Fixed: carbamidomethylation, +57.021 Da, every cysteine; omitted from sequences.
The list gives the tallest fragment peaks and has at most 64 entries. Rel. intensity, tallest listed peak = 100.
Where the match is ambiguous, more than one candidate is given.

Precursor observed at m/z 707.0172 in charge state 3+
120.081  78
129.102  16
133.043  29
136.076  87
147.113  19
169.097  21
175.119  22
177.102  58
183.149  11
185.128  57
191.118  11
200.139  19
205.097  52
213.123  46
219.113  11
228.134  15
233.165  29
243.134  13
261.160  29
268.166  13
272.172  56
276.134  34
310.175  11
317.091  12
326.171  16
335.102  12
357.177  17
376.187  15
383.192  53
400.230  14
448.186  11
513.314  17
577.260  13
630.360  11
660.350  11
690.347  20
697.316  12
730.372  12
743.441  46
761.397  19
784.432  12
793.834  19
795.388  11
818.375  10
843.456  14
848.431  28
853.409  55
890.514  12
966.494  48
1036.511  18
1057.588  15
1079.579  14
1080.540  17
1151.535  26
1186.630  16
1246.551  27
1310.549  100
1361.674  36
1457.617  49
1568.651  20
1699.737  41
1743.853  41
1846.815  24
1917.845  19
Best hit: [+42.0106]-GIYPAVDPLDSTSTM[+15.9949]LQPR
Probability: 90%
Lower-ranked matches: -
Precursor error: -0.3 ppm | Explained intensity: 34% | Bond coverage: 12 of 18
Annotation: 175.119 [y1], 272.172 [y2], 400.230 [y3], 513.314 [y4], 660.350 [y5], 761.397 [y6], 848.431 [y7], 1036.511 [y9], 1151.535 [y10], 1361.674 [y12], 1743.853 [y16], 213.123 [b2], 376.187 [b3], 784.432 [y7-64], 185.128 [a2], 268.166 [internal PAV], 326.171 [internal DPL], 383.192 [internal PAVD], 136.076 [immonium Y]

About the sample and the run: The sample was obtained from Nicotiana benthamiana. Recorded for this sample: material: leaf nuclear fractions and isolated Cajal bodies; extract: fluorescence-activated sorted nuclei and particles, crosslink reversed; method: label-free, Orbitrap Exploris 480, top20 HCD; pooled peak list. Protease: trypsin. The software merged each recognised isotope cluster into one peak at charge 1.